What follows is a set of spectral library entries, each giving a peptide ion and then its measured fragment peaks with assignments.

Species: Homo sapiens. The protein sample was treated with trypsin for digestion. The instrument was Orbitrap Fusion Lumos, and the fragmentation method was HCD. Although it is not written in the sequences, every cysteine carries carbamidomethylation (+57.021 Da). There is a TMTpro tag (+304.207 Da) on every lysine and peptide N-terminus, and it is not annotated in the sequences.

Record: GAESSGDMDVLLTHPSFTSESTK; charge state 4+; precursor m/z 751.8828
110.071 | 20% [imm(H)]
171.076 | 8%
178.406 | 100%
178.413 | 11%
230.170 | 8%
235.118 | 8% [internal HP]
247.074 | 7% [internal DM]
260.087 | 10% [internal SGD]
276.687 | 6% [y2++]
305.214 | 9% [cleaved tag]
337.228 | 8%
359.688 | 6%
388.199 | 6%
388.288 | 6%
419.123 | 6% [internal GDMD]
433.273 | 15% [b2]
451.320 | 77% [y1]
454.718 | 8%
506.155 | 6%
552.368 | 37% [y2]
562.316 | 39% [b3]
603.379 | 17%
627.286 | 10%
631.338 | 9% [b4-H2O]
639.400 | 41% [y3]
649.348 | 28% [b4]
683.894 | 8%
736.380 | 15% [b5]
768.442 | 8% [y4]
771.469 | 7%
793.403 | 8% [b6]
855.475 | 6% [y5]
876.480 | 7% [y13++]
908.429 | 54% [b7]
956.526 | 6% [y6]
1110.536 | 6%
1154.496 | 41% [b9]
1251.656 | 7%
1253.565 | 10% [b10]
1287.676 | 18% [y9]
Probability: 0.99

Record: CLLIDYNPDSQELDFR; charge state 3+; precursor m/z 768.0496
120.081 | 5% [imm(F)]
136.076 | 53% [imm(Y)]
175.119 | 10% [y1]
178.408 | 51%
185.092 | 6% [internal PD-CO]
213.087 | 9% [internal PD]
229.118 | 8% [internal ID]
251.103 | 17%
278.114 | 6% [internal YN]
322.188 | 82% [y2]
428.178 | 5% [internal PDSQ]
437.214 | 8% [y3]
451.321 | 6%
465.246 | 42% [b1]
550.299 | 12% [y4]
550.335 | 6% [a2]
553.760 | 11% [y9++]
578.330 | 82% [b2]
663.419 | 8% [a3]
679.341 | 13% [y5]
690.412 | 5%
691.414 | 97% [b3]
785.332 | 5%
804.498 | 25% [b4]
807.401 | 6% [y6]
894.432 | 50% [y7]
904.437 | 6%
918.524 | 4%
919.525 | 86% [b5]
1009.459 | 22% [y8]
1082.589 | 9% [b6]
1088.501 | 7% [y9-H2O]
1106.511 | 100% [y9]
1132.549 | 7%
1196.631 | 13% [b7]
1203.528 | 6% [y10-NH3]
1220.555 | 15% [y10]
1231.523 | 10%
1383.618 | 6% [y11]
1498.647 | 6% [y12]
Probability: 0.99

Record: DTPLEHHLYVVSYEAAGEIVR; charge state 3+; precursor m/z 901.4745
110.071 | 72% [imm(H)]
175.119 | 16% [y1]
178.406 | 95%
178.412 | 13%
223.155 | 11% [internal HL-CO]
251.150 | 14% [internal HL]
387.271 | 9% [y3]
414.213 | 8% [y8-NH3++]
420.242 | 23% [b1]
485.270 | 10%
499.268 | 72% [b6++]
521.289 | 15% [b2]
553.800 | 51%
567.797 | 99% [b7++]
610.341 | 11%
624.339 | 65% [b8++]
644.373 | 7% [y6]
691.873 | 20%
705.871 | 60% [b9++]
715.410 | 21% [y7]
731.426 | 19% [b4]
741.408 | 11%
755.405 | 28% [b10++]
804.940 | 15% [b11++]
832.475 | 7% [a5]
839.451 | 9% [b12-H2O++]
844.452 | 13% [y8]
853.450 | 8% [y15++]
860.469 | 85% [b5]
921.978 | 8% [y16++]
969.534 | 13% [a6]
997.528 | 73% [b6]
1007.516 | 24% [y9]
1094.548 | 71% [y10]
1193.617 | 87% [y11]
1271.644 | 11%
1292.686 | 62% [y12]
1455.750 | 100% [y13]
1568.834 | 55% [y14]
1705.893 | 10% [y15]
Probability: 0.99

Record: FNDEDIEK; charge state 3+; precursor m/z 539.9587
120.081 | 5% [imm(F)]
178.409 | 10%
201.123 | 12%
215.139 | 3%
217.082 | 2% [internal DE-CO]
226.164 | 3% [y1++]
227.066 | 4% [internal DE-H2O]
230.170 | 6%
233.180 | 2%
245.077 | 5% [internal DE]
281.680 | 7% [y2-H2O++]
296.088 | 2%
305.215 | 16% [cleaved tag]
341.181 | 3%
342.094 | 2% [internal DED-H2O]
351.183 | 2%
360.104 | 2% [internal DED]
388.289 | 3%
413.689 | 4%
424.289 | 3% [a1]
451.321 | 58% [y1]
452.284 | 22% [b1]
538.332 | 2% [a2]
562.353 | 15% [y2-H2O]
566.327 | 21% [b2]
579.361 | 3%
580.364 | 80% [y2]
664.327 | 6% [b3-NH3]
681.354 | 43% [b3]
693.448 | 9% [y3]
782.401 | 3% [a4]
793.370 | 4% [b4-NH3]
808.475 | 7% [y4]
810.396 | 11% [b4]
853.439 | 3%
907.413 | 5% [b5-H2O]
908.399 | 4% [b5-NH3]
924.420 | 3%
925.423 | 100% [b5]
1038.506 | 2% [b6]
Probability: 0.99

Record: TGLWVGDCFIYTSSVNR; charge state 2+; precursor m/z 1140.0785
175.119 | 11% [y1]
178.408 | 100%
230.170 | 8%
233.180 | 3%
272.135 | 3% [y2-NH3]
305.215 | 6% [cleaved tag]
362.236 | 3%
378.268 | 4% [a1]
406.263 | 14% [b1]
463.284 | 13% [b2]
548.374 | 12% [a3]
562.295 | 5% [y5]
576.368 | 24% [b3]
663.342 | 6% [y6]
734.453 | 7% [a4]
762.449 | 21% [b4]
826.406 | 11% [y7]
861.517 | 15% [b5]
919.541 | 3%
939.492 | 4% [y8]
1033.565 | 9% [b7]
1087.562 | 3%
1108.521 | 21%
1118.567 | 4%
1131.573 | 9% [precursor-NH3++]
1246.591 | 23% [y10]
1247.593 | 34% [y10 isotope]
1340.664 | 3% [b9]
1341.665 | 4% [b9 isotope]
1362.620 | 4%
1418.639 | 14% [y12]
1419.641 | 29%
1454.753 | 5%
1517.708 | 5% [y13]
1518.709 | 15%
1703.784 | 4% [y14]
1704.790 | 12%
1817.873 | 3%
1821.467 | 4%
1874.894 | 8%
Probability: 0.99